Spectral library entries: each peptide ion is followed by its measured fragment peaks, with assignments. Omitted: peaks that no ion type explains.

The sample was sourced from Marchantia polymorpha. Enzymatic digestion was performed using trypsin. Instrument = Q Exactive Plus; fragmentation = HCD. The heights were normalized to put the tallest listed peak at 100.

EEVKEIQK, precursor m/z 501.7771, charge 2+
101.071 13 immonium Q
102.055 11 a1
129.102 79 y1-H2O
130.086 23 y1-NH3
147.113 57 y1
215.139 5 EI-CO internal
225.124 5 EI-H2O internal
228.171 5 VK internal
231.097 18 a2
241.082 11 b2-H2O
242.150 35 IQ internal
243.132 12 EI internal
257.161 7 y2-H2O
258.144 10 y2-NH3
259.092 24 b2
275.171 8 y2
323.201 2 y5++
357.215 3 EVK internal
358.158 3 b3
371.230 3 y3-NH3
372.734 16 y6++
388.254 10 y3
428.251 9 y7-H2O++
437.255 4 y7++
468.248 4 b4-H2O
486.255 3 b4
492.771 100 p-H2O++
499.287 5 y4-H2O
517.296 20 y4
597.288 16 b5-H2O
615.301 6 b5
628.369 3 y5-NH3
645.392 24 y5
710.374 11 b6-H2O
728.386 6 b6
744.461 22 y6
838.431 4 b7-H2O
856.440 4 b7
Probability correct: 99%